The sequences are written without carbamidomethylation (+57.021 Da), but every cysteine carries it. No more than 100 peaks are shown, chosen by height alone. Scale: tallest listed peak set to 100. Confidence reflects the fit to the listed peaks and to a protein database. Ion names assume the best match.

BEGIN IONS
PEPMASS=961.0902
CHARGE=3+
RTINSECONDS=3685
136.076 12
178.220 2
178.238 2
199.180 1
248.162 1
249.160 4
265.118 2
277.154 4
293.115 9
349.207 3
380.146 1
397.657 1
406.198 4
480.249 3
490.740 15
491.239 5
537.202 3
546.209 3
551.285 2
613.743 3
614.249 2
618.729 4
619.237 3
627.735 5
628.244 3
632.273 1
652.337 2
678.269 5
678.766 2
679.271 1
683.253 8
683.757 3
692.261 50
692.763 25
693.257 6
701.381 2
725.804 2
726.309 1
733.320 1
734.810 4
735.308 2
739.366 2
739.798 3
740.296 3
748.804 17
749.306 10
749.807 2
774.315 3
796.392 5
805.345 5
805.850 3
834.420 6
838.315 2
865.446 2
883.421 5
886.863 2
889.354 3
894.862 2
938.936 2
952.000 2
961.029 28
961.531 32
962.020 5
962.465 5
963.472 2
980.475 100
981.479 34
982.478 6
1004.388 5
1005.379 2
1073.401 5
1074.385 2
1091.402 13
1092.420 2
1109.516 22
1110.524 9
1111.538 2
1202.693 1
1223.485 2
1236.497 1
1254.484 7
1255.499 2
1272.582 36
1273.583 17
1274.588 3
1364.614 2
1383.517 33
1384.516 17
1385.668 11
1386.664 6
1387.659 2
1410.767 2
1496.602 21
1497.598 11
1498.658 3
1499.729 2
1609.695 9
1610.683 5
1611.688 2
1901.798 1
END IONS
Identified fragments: 248.162 y_2, 349.207 y_3, 480.249 y_4, 551.285 y_5, 652.337 y_6, 739.366 y_7, 796.392 y_8, 883.421 y_9, 980.475 y_10, 490.740 y_10(2+), 1109.516 y_11, 1272.582 y_12, 1385.668 y_13, 774.315 b_6, 889.354 b_7, 1004.388 b_8, 1091.402 b_9, 546.209 b_9(2+), 1254.484 b_10, 627.735 b_10(2+), 1383.517 b_11, 692.261 b_11(2+), 1496.602 b_12, 748.804 b_12(2+), 1609.695 b_13, 805.345 b_13(2+), 1901.798 b_15, 1073.401 b_9-H2O, 1074.385 b_9-NH3, 537.202 b_9-H2O(2+), 618.729 b_10-H2O(2+), 683.253 b_11-H2O(2+), 739.798 b_12-H2O(2+), 249.160 internal IY-CO, 265.118 internal YE-CO, 277.154 internal IY, 293.115 internal YE, 380.146 internal SYE, 406.198 internal YEI, 136.076 Imm-Y, 491.239 y_10(2+) isotope, 683.757 b_11-H2O(2+) isotope, 692.763 b_11(2+) isotope, 740.296 b_12-H2O(2+) isotope, 749.306 b_12(2+) isotope, 749.807 b_12(2+) 2nd isotope, 805.850 b_13(2+) isotope, 981.479 y_10 isotope, 982.478 y_10 2nd isotope, 1110.524 y_11 isotope, 1273.583 y_12 isotope, 1274.588 y_12 2nd isotope, 1384.516 b_11 isotope, 1386.664 y_13 isotope, 1387.659 y_13 2nd isotope, 1497.598 b_12 isotope
Sequence: CIRNDDDDSYEIIYEPSGSTAMTTK
Certainty: 99%
Formula: C119H185N31O48S2 | Mass error: +2.0 ppm | Matched intensity: 79% | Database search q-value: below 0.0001 | Order not shown by the fragments: C1-D6, T24-K25

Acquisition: Protease: trypsin. Peptides were fragmented with HCD and the spectra were recorded on Orbitrap Fusion Lumos.